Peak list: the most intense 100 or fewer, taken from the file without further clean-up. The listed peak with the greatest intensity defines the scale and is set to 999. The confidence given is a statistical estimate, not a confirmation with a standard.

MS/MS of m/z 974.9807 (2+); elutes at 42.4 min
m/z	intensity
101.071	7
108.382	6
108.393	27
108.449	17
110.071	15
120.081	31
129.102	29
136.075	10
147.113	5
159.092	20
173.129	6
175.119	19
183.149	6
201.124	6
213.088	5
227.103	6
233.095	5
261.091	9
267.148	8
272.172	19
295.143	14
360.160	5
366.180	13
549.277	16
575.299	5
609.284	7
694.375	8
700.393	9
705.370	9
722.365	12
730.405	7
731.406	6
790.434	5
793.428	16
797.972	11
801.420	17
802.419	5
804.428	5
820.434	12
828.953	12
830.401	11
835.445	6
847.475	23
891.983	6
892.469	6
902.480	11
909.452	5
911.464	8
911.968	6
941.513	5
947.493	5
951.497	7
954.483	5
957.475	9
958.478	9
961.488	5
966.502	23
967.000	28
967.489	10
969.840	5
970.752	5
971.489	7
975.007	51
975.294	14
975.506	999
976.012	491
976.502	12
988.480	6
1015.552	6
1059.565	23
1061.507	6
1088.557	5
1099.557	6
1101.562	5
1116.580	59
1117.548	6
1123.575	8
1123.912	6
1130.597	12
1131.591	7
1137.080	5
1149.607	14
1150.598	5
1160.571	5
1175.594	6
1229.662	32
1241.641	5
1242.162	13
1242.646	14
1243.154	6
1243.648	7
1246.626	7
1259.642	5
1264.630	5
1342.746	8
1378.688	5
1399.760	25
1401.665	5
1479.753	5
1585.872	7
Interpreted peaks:
120.081	imm. F
175.119	y1
549.277	y4
110.071	imm. H
136.075	imm. Y
705.370	y6
1246.626	y11
951.497	y8
1175.594	y10
804.428	y7
1088.557	y9
909.452	y16++
Suggested sequence: MPELTMASHFVGVPYNR
ID confidence: good, 85%
PTMs: none
Chemical formula: C87H133N23O24S2
Calculated monoisotopic mass: 1947.9335 Da
Mass error: +6.8 ppm
Taxon: Akkermansia muciniphila
Specificity: one end was not made by the enzyme
Residues the ladder does not order: P2-M6, G12-V13, P14-N16

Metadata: Taxon: Akkermansia muciniphila ATCC BAA-835. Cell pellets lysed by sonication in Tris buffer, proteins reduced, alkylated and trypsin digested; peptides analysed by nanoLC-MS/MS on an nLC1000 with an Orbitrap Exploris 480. Sample conditions: strain: MucT (ATCC BAA-835); material: cells; medium: basal medium; treatment: vehicle control; time: 21 h. For digestion, trypsin was used. Instrument: Orbitrap Exploris 480, HCD.